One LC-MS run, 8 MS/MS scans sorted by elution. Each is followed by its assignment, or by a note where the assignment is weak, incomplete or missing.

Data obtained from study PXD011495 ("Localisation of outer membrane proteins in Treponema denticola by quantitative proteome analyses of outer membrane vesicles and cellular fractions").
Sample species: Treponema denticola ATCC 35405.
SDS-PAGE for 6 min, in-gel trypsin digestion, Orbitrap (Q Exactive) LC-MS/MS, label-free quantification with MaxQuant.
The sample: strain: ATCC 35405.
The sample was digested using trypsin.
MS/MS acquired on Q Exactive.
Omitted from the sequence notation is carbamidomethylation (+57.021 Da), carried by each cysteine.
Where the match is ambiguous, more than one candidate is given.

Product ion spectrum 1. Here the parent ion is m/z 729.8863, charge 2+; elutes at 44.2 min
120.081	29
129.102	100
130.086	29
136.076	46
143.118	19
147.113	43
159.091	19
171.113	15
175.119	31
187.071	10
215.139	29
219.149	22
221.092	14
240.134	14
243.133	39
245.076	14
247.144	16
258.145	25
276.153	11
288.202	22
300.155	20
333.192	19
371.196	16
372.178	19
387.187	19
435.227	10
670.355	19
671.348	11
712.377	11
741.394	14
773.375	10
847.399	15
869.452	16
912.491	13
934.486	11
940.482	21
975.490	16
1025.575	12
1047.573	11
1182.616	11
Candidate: RLEAEAAQALEEK at M+1
Estimated probability: 99%
Annotation:
- y1, 147.113
- y2, 276.153
- b6, 670.355
- b7, 741.394
- b7++, 371.196
- b8, 869.452
- b8++, 435.227
- b9, 940.482
- b11, 1182.616
- y1-H2O, 129.102
- y1-NH3, 130.086
- y2-H2O, 258.145
- y3-H2O, 387.187
- a9, 912.491
- internal LEE, 372.178

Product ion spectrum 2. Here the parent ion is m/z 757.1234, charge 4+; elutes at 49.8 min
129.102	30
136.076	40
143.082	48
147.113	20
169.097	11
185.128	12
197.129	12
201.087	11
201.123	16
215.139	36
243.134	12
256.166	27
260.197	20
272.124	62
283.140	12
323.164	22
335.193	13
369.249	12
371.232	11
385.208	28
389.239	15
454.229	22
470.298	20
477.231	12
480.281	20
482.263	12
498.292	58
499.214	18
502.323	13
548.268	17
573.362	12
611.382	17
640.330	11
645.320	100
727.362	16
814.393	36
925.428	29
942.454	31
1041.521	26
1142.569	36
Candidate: ELTEM[+15.9949]GLKAEQDKHGYVYSAIPANTDK at M+1
Estimated probability: 60%
Competing matches: something unlisted (40%)
Annotation:
- y1, 147.113
- y4, 477.231
- y5, 548.268
- y6, 645.320
- y6++, 323.164
- b2, 243.134
- y1-H2O, 129.102
- a2, 215.139
- internal PAN, 283.140
- internal PANTD, 499.214
- immonium Y, 136.076

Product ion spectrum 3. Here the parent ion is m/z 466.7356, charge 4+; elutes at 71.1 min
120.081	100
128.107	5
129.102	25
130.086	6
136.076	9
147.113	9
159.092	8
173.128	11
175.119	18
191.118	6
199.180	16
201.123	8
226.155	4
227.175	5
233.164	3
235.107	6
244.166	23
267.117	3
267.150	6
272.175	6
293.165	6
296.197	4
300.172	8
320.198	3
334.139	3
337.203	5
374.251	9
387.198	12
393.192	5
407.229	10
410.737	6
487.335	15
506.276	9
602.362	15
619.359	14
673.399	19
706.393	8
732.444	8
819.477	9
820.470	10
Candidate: LKM[+15.9949]FEDDFFADLAKR at M+2
Estimated probability: 90%
Annotation:
- y1, 175.119
- y3, 374.251
- y4, 487.335
- y5, 602.362
- y6, 673.399
- y6++, 337.203
- y7, 820.470
- y7++, 410.737
- internal FAD, 334.139
- immonium F, 120.081

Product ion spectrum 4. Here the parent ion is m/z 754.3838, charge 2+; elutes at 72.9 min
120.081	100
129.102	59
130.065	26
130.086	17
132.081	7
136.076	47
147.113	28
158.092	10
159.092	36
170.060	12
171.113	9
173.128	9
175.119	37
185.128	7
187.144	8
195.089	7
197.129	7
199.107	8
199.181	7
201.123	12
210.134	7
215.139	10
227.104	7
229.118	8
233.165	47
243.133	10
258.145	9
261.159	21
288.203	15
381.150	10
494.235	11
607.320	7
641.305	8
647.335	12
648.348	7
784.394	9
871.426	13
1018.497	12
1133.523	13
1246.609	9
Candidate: FLLDFSHTEIER at M+1
Estimated probability: 98%
Annotation:
- y1, 175.119
- y5, 647.335
- y6, 784.394
- y7, 871.426
- y8, 1018.497
- y9, 1133.523
- y10, 1246.609
- b2, 261.159
- y1-NH3, 158.092
- a2, 233.165
- internal LD-CO, 201.123
- internal EI-CO, 215.139
- internal LD, 229.118
- internal EI, 243.133
- immonium F, 120.081

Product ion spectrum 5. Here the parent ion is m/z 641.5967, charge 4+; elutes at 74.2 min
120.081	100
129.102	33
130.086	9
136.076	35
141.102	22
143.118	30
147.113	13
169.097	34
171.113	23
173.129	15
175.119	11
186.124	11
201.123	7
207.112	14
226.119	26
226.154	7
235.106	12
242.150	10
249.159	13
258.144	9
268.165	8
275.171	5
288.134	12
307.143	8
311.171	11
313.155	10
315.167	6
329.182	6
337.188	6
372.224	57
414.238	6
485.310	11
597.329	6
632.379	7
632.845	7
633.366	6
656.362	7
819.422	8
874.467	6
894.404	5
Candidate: GKEVLEYPKLPASFEGNAFLPQK at M+1
Estimated probability: 99%
Annotation:
- y1, 147.113
- y2, 275.171
- y3, 372.224
- y4, 485.310
- y5, 632.379
- b2, 186.124
- b3, 315.167
- b4, 414.238
- b6, 656.362
- b7, 819.422
- y1-H2O, 129.102
- y1-NH3, 130.086
- y2-NH3, 258.144
- b2-NH3, 169.097
- internal SF-CO, 207.112
- internal PQ, 226.119
- internal PK, 226.154
- internal SF, 235.106
- immonium F, 120.081
- immonium Y, 136.076

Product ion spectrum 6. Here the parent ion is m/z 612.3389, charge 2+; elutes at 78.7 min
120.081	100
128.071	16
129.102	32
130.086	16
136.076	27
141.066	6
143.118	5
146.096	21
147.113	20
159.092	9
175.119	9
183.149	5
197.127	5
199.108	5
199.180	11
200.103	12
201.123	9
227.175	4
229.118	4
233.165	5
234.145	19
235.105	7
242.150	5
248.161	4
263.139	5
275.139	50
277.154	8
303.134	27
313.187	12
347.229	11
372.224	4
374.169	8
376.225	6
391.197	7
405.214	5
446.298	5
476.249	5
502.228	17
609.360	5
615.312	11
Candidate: [+26.0157]-FEAQIYVLSK
Estimated probability: 90%
Annotation:
- y1, 147.113
- y2, 234.145
- y3, 347.229
- y4, 446.298
- y5, 609.360
- b2, 303.134
- b3, 374.169
- b4, 502.228
- b5, 615.312
- y1-H2O, 129.102
- y1-NH3, 130.086
- a1, 146.096
- a2, 275.139
- internal AQ, 200.103
- internal LS, 201.123
- internal QI, 242.150
- internal YV, 263.139
- internal IY, 277.154
- internal AQI, 313.187
- internal IYV, 376.225
- internal QIY, 405.214
- internal AQIY, 476.249
- immonium F, 120.081
- immonium Y, 136.076

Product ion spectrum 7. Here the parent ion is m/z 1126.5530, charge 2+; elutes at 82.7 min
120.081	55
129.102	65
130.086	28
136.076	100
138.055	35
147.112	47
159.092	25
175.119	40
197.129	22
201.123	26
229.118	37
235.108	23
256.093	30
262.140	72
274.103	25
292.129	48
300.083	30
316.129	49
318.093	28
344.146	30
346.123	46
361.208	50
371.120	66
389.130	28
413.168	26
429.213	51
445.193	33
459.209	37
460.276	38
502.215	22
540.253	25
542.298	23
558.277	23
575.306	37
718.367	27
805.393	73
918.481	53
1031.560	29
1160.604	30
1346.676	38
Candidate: LDDSAYQLWEILSE[+14.0157]DVVDK
Estimated probability: 90%
Annotation:
- y1, 147.112
- y2, 262.140
- y3, 361.208
- y4, 460.276
- y5, 575.306
- y6, 718.367
- y7, 805.393
- y8, 918.481
- y9, 1031.560
- y10, 1160.604
- y11, 1346.676
- b2, 229.118
- b3, 344.146
- b5, 502.215
- y1-H2O, 129.102
- y1-NH3, 130.086
- y5-NH3, 558.277
- b4-H2O, 413.168
- a2, 201.123
- internal AY, 235.108
- internal DSA-H2O, 256.093
- internal DSA, 274.103
- internal YQ, 292.129
- internal DDS-H2O, 300.083
- internal WE, 316.129
- internal DDS, 318.093
- internal SE[+14.0157]D, 346.123
- internal DDSA, 389.130
- internal LWE, 429.213
- internal SE[+14.0157]DV, 445.193
- internal LSE[+14.0157]D, 459.209
- internal LWEI, 542.298
- immonium Y, 136.076
- immonium W, 159.092

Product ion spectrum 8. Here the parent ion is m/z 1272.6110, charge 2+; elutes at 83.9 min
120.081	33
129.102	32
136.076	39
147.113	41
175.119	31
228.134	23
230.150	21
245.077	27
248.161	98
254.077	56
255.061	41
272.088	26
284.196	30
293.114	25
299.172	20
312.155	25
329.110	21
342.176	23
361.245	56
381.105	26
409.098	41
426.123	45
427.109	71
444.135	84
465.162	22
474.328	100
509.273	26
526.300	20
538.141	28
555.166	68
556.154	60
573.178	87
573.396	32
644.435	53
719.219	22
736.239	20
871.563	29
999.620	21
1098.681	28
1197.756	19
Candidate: [+42.0106]-DNGDEYFDGYEVVQNIAVLITK
Estimated probability: 70%
Competing matches: something unlisted (30%)
Annotation:
- y1, 147.113
- y2, 248.161
- y3, 361.245
- y4, 474.328
- y5, 573.396
- y6, 644.435
- y8, 871.563
- y9, 999.620
- y10, 1098.681
- y11, 1197.756
- b2, 272.088
- b3, 329.110
- b4, 444.135
- b5, 573.178
- b6, 736.239
- y1-H2O, 129.102
- y2-H2O, 230.150
- b2-H2O, 254.077
- b2-NH3, 255.061
- b4-H2O, 426.123
- b4-NH3, 427.109
- b5-H2O, 555.166
- b5-NH3, 556.154
- b6-NH3, 719.219
- internal VQ, 228.134
- internal DE, 245.077
- internal IAV, 284.196
- internal EY, 293.114
- internal NIA, 299.172
- internal VQN, 342.176
- internal GDEY, 465.162
- immonium F, 120.081
- immonium Y, 136.076